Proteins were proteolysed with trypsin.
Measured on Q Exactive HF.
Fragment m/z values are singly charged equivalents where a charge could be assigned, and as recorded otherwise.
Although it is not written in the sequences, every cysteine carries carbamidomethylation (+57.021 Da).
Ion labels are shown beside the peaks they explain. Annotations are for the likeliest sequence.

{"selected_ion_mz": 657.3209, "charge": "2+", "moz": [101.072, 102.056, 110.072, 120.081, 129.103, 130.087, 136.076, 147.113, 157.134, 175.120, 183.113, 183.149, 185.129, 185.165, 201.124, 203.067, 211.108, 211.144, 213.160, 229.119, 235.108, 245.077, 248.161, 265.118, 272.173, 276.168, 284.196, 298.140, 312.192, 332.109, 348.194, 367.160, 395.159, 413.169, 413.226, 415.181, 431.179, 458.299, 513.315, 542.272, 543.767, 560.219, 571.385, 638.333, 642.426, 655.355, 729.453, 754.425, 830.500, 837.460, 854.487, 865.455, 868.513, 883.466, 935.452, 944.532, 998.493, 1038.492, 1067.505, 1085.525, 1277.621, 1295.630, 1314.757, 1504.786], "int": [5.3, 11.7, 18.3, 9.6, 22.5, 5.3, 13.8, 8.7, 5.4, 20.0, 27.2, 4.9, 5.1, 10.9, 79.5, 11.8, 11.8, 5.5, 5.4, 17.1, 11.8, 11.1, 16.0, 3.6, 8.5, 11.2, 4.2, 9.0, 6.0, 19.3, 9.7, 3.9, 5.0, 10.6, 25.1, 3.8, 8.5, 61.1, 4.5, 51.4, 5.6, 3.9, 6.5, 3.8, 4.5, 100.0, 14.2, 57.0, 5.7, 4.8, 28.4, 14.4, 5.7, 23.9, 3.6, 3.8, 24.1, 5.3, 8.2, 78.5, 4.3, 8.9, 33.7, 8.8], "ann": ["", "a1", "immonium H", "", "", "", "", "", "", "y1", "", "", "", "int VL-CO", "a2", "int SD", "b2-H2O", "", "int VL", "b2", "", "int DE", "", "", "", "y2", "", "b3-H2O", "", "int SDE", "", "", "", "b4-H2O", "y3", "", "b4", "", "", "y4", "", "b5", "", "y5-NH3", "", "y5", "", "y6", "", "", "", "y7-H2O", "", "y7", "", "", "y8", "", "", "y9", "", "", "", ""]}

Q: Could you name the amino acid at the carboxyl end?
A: Arginine, R.

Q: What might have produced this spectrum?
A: {"EVSDEVLEHTR": "99%"}

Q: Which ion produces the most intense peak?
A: m/z 655.355 is labelled y5, which refers to the last 5 residues (LEHTR), charge 1+.